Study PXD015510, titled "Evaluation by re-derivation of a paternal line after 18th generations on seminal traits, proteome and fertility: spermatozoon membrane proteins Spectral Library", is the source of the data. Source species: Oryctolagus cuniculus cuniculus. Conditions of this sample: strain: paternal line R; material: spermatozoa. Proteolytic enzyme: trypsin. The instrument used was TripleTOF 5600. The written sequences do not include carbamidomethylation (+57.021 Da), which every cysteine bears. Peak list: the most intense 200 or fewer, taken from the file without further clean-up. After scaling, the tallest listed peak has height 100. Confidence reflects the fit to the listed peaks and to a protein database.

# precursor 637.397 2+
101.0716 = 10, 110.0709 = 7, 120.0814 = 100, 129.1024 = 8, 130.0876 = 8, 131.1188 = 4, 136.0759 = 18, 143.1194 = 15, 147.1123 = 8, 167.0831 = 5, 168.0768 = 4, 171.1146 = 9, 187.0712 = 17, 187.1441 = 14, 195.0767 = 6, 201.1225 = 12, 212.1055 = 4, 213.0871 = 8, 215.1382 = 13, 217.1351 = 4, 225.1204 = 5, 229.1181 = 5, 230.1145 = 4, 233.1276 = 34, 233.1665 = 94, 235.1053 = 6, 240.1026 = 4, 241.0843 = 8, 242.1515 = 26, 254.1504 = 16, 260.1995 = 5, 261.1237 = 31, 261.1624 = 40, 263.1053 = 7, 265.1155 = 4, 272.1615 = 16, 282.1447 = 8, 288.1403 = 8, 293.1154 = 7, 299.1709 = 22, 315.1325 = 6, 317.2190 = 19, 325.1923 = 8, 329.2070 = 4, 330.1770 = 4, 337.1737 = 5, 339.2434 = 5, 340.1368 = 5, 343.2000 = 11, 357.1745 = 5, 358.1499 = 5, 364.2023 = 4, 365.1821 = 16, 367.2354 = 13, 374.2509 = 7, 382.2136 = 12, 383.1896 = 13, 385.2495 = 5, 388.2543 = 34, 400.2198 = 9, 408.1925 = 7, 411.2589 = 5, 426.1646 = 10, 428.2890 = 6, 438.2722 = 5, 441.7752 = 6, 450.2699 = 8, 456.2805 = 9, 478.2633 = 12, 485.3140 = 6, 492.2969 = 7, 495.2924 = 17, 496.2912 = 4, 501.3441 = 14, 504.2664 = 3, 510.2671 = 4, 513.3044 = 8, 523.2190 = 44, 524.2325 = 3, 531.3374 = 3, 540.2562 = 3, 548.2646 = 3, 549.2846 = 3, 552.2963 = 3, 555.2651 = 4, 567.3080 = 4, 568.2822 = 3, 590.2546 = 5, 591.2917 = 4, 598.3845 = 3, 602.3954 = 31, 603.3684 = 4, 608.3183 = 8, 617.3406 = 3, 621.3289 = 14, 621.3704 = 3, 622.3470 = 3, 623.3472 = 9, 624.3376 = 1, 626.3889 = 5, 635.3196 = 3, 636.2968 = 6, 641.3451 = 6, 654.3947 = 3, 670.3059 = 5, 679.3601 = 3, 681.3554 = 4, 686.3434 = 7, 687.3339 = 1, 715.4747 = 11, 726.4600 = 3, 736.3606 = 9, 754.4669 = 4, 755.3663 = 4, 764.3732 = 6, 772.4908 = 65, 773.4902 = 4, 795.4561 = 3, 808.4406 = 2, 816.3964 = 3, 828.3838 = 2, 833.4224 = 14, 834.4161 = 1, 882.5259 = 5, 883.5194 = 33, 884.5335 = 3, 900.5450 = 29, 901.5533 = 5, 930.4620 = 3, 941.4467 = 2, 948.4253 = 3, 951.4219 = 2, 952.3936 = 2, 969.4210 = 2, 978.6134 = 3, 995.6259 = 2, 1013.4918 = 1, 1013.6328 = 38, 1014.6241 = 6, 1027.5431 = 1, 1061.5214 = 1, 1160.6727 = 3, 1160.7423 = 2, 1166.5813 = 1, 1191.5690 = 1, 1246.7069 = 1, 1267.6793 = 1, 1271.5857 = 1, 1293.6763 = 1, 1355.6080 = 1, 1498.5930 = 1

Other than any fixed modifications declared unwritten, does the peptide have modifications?
No modifications to list.

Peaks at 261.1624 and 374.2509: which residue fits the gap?
Gap: 113.0885 | Match: leucine or isoleucine (L/I) | Residue mass: 113.0841

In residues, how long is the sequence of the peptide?
12 amino acid residues.

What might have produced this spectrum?
LFLQGITLAGIK (confidence 99%)

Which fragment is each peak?
147.1123 y1; 260.1995 y2; 317.2190 y3; 388.2543 y4; 501.3441 y5; 602.3954 y6; 715.4747 y7; 772.4908 y8; 900.5450 y9; 1013.6328 y10; 261.1624 b2; 374.2509 b3; 129.1024 y1-H2O; 130.0876 y1-NH3; 882.5259 y9-H2O; 883.5194 y9-NH3; 441.7752 y9-H2O^2; 995.6259 y10-H2O; 654.3947 b6-H2O; 233.1665 a2; 143.1194 int(GI-CO); 171.1146 int(GI); 187.1441 int(IT-CO); 215.1382 int(IT); 242.1515 int(LQ); 254.1504 int(GIT-H2O); 272.1615 int(GIT); 299.1709 int(LQG); 343.2000 int(TLAG); 400.2198 int(QGIT); 101.0716 imm. Q; 120.0814 imm. F; 773.4902 y8 iso1; 901.5533 y9 iso1